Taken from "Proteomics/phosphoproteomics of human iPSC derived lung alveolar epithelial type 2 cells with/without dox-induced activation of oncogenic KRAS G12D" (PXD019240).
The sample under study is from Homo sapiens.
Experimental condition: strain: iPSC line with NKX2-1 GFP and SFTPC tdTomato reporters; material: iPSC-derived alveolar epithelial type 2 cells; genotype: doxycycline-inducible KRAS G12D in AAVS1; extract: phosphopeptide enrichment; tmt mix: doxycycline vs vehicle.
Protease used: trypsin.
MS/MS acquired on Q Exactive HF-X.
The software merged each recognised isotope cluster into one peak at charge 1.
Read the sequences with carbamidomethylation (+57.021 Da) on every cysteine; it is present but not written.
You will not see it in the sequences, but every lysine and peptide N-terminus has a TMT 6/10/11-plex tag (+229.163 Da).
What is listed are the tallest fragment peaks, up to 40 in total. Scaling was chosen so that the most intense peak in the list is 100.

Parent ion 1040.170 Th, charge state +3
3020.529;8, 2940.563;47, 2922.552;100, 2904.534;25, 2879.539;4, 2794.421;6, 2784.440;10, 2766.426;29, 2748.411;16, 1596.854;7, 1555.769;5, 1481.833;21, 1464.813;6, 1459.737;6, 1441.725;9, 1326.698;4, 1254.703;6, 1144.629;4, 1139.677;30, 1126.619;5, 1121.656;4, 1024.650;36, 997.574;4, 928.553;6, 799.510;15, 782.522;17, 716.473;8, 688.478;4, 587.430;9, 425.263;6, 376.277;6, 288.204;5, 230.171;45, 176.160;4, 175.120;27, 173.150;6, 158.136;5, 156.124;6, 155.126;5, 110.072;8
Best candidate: KET(ph)ES(ph)EAEDNLDDLEKHLR, probability 0.99
Calculated monoisotopic mass: 3117.4877 Da
Explained intensity: 45%
Organism: Homo sapiens
Observed mass: 3117.488 Da
Annotated peaks:
- 110.07: immonium H
- 175.12: y1
- 230.17: whole tag
- 288.20: y2
- 425.26: y3
- 587.43: b1
- 688.48: a2
- 716.47: b2
- 782.52: y4
- 799.51: b3-H3PO4
- 928.55: b4-H3PO4
- 1024.65: y6
- 1139.68: y7
- 1254.70: y8
- 1464.81: y10-NH3
- 1481.83: y10
- 1596.85: y11